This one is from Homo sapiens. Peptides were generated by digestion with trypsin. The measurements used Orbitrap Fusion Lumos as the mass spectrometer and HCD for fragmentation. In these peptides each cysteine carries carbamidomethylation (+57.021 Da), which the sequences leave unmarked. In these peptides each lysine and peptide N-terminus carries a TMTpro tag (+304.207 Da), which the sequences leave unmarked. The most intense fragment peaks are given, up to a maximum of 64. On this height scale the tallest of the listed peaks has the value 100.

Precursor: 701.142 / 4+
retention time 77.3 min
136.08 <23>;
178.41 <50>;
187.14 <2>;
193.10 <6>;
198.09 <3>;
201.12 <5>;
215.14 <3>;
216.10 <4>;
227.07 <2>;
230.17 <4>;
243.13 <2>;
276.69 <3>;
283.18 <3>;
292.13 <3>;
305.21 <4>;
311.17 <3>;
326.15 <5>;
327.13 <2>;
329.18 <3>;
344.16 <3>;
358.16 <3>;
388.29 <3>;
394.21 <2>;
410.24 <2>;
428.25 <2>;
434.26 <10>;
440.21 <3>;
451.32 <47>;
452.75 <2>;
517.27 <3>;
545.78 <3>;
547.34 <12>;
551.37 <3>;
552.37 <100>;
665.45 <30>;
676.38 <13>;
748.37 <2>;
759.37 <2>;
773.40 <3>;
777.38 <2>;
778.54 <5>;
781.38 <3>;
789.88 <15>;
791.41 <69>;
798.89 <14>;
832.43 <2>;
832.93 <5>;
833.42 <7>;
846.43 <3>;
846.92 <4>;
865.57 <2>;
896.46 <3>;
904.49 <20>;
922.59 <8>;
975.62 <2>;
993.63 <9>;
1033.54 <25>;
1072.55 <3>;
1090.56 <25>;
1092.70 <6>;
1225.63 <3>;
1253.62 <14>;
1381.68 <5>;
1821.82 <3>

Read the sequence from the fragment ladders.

In neutral form, the 4+ precursor at m/z 701.142 has a mass of 2800.539 Da.

y ladder (C-terminus first), start = water + proton (19.018):
y1 451.32: +432.30 = K(+304.21)
y2 552.37: +101.05 = T
y3 665.45: +113.08 = L/I
y4 778.54: +113.09 = L/I
y5 865.57: +87.03 = S
y6 922.59: +57.02 = G
y7 993.63: +71.04 = A
y8 1092.70: +99.07 = V
Remaining mass between the last y ion and MH+: 1708.85 = a gap of unknown composition

From a start of one proton (1.007), the b ions read from the N-terminal end:
b1 434.26: +433.25 = E with the terminal +304.21
b2 547.34: +113.08 = L/I
b3 676.38: +129.04 = E
b4 791.41: +115.03 = D
b5 904.49: +113.08 = L/I
b6 1033.54: +129.05 = E
b7 1090.56: +57.02 = G
b8 1253.62: +163.06 = Y
b9 1381.68: +128.06 = Q

Across the two ladders, b 1381.68 to the complement of y 1092.70: 328.17 = a gap of unknown composition

These steps get as far as ELEDLEGYQ<328.17>VAGSLLTK, leaving the gaps open. Any L could be I.

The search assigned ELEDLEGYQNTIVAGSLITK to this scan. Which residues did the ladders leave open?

NTI weighs 328.175, for the gap of 328.17.
The peptide's calculated mass is 2800.536 Da.

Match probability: 0.99
What each peak is: 136.08 immonium Y, 187.14 TI-CO internal, 198.09 NT-H2O internal, 201.12 SL internal, 215.14 TI internal, 216.10 NT internal, 243.13 LE internal, 276.69 y(2) 2+, 292.13 YQ internal, 305.21 cleaved tag, 311.17 NTI-H2O internal, 326.15 QNT-H2O internal, 329.18 NTI internal, 344.16 QNT internal, 358.16 LED internal, 428.25 NTIV internal, 434.26 b(1), 451.32 y(1), 547.34 b(2), 552.37 y(2), 665.45 y(3), 676.38 b(3), 773.40 b(4)-H2O, 778.54 y(4), 791.41 b(4), 865.57 y(5), 904.49 b(5), 922.59 y(6), 975.62 y(7)-H2O, 993.63 y(7), 1033.54 b(6), 1072.55 b(7)-H2O, 1090.56 b(7), 1092.70 y(8), 1225.63 a(8), 1253.62 b(8), 1381.68 b(9)